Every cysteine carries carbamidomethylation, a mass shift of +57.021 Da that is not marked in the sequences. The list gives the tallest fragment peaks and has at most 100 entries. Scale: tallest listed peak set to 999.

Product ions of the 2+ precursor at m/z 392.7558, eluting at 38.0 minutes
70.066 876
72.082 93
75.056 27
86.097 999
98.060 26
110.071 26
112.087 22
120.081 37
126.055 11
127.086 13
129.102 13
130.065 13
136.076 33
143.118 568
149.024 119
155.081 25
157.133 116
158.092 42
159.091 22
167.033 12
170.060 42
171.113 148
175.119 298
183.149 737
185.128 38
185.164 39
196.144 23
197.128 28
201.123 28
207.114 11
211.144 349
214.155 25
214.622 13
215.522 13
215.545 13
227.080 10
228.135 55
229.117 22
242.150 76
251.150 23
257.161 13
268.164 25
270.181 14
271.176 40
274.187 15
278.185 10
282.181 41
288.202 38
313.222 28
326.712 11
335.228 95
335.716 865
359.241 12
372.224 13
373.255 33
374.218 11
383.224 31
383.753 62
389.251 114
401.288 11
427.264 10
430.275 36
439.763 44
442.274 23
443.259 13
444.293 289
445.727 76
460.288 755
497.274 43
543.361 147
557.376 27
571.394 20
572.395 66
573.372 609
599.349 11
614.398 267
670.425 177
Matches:
- GIGLAVVR [99%]
Intensity explained: 33%
Protein: 3-oxoacyl-[acyl-carrier-protein] reductase (fabG, Q0RS00)
Organism: Frankia alni
Order not shown by the fragments: G1-I2
Annotated peaks: {"immonium V": 72.082, "immonium L/I": 86.097, "immonium R-NH3": 112.087, "a2": 143.118, "y1-NH3": 158.092, "b2": 171.113, "y1": 175.119, "b3": 228.135, "internal-GLA": 242.150, "y2-NH3": 257.161, "internal-AVV": 270.181, "y2": 274.187, "y3": 373.255, "precursor-H2O(2+)": 383.753, "y4-NH3": 427.264, "y4": 444.293, "y5": 557.376, "y6": 614.398}
Probably mixed in: LPLATLR/2 at m/z 392.26, with b2 211.144, y2 288.202, y3 389.251, y4 460.288, y5 573.372, y6 670.425

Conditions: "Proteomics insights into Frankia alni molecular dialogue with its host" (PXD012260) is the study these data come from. The sample was obtained from Frankia alni ACN14a. Sample conditions: strain: ACN14a. The peptides result from digestion with trypsin. These spectra were measured on Q Exactive.